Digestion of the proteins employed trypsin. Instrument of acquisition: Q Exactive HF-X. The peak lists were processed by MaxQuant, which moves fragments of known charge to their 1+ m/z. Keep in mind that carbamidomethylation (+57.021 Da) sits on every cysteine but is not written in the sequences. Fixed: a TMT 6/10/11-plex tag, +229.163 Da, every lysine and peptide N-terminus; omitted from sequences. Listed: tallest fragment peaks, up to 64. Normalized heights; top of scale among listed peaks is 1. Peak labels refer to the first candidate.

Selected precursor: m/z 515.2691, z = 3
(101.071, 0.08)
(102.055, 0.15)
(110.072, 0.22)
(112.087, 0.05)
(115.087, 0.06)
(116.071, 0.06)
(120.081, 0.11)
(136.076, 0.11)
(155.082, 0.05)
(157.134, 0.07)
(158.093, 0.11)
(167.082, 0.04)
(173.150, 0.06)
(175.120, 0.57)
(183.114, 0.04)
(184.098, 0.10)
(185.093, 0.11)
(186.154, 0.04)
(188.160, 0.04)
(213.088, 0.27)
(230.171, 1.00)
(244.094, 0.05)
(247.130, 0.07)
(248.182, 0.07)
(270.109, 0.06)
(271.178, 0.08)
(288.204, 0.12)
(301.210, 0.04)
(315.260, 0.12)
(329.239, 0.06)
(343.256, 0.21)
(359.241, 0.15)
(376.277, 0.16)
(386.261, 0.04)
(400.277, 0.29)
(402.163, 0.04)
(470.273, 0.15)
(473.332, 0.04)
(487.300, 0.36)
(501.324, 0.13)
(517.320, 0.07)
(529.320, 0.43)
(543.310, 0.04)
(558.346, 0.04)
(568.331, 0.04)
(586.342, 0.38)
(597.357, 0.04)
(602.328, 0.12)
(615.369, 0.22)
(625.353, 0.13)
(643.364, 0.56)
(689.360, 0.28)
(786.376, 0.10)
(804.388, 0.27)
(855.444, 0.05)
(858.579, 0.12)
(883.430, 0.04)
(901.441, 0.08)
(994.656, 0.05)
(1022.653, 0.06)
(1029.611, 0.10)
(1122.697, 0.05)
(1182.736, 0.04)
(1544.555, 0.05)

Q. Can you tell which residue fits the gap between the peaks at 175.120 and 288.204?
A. The difference is 113.084, which corresponds to leucine or isoleucine (L/I), residue mass 113.084.

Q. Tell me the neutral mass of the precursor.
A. 1542.785 Da, obtained as 3 × (m/z − 1.00728).

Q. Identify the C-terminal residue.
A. R, arginine.

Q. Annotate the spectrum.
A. y_1 (175.120) | y_2 (288.204) | y_3 (359.241) | y_4 (487.300) | y_5 (602.328) | y_6 (689.360) | y_7 (804.388) | y_8 (901.441) | b_1 (343.256) | b_2 (400.277) | b_3 (529.320) | b_4 (586.342) | b_5 (643.364) | b_7 (855.444) | y_1-NH3 (158.093) | y_2-NH3 (271.178) | y_4-NH3 (470.273) | y_7-H2O (786.376) | y_8-H2O (883.430) | b_4-H2O (568.331) | b_5-H2O (625.353) | a_1 (315.260) | a_3 (501.324) | a_4 (558.346) | a_5 (615.369) | internal GP (155.082) | internal PD-CO (185.093) | internal PD (213.088) | internal DQ (244.094) | internal GPD (270.109) | internal SDQA (402.163) | imm Q (101.071) | imm E (102.055) | imm R-NH3 (112.087) | whole tag (230.171)

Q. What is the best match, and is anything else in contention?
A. LGEGGPDSDQAIR (prob. 0.99)

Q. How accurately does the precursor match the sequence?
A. That is an error of +0.9 ppm, since the calculated m/z is 515.2686.

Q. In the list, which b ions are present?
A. b1, b2, b3, b4, b5 and b7.

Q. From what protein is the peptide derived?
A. Protein FAM234A (FAM234A, Q9H0X4), residues 528 to 540.

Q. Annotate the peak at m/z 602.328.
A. The annotation at m/z 602.328 is y_5, which stands for the last 5 residues (DQAIR), charge 1+.